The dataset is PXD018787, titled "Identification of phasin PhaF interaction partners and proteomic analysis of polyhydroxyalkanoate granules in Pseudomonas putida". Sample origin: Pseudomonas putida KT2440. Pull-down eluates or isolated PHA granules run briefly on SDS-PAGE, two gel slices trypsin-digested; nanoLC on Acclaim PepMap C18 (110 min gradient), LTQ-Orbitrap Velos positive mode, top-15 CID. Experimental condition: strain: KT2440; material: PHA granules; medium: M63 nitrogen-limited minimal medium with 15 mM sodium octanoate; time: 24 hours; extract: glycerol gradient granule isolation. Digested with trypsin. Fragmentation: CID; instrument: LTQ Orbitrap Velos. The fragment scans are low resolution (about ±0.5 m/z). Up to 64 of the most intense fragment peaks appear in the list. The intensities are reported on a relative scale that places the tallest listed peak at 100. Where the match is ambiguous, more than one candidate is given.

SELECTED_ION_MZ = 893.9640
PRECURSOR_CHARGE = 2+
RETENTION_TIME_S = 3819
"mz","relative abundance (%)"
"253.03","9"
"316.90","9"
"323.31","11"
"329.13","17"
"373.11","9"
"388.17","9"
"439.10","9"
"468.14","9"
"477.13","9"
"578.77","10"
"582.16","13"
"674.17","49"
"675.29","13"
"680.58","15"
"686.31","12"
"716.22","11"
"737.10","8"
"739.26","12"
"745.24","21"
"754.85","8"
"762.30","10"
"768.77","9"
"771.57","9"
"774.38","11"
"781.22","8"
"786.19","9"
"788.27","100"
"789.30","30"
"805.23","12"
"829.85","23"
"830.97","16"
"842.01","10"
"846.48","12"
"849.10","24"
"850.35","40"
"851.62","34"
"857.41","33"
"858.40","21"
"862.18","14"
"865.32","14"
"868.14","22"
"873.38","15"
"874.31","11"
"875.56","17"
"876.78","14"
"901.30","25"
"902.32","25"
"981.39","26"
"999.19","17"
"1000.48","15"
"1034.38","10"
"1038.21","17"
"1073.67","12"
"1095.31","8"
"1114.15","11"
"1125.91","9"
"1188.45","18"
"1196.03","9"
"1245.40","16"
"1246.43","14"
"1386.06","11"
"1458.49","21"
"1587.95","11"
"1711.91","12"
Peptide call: IEGELGSSLINPFTPGR
Confidence: good, 90%
Chemical formula: C79H127N21O26
Mass error: -7.1 ppm
Intensity explained: 36%
Bond coverage: 7 of 16
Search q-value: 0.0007
Protein match: Long-chain fatty acid transporter (PP_1689, Q88M85)
Neutral mass: 1785.913 Da
Stretches of unproven order: I1-L5, S8-L9, P12-T14, P15-R17
Peak assignments: 329.13 -> y3, 674.17 -> y6, 788.27 -> y7, 901.30 -> y8, 1188.45 -> y11, 1245.40 -> y12, 686.31 -> b7, 999.19 -> b10, 1458.49 -> b14, 868.14 -> b9-18, 981.39 -> b10-18, 1095.31 -> b11-18, 675.29 -> y6 iso1, 789.30 -> y7 iso1, 1246.43 -> y12 iso1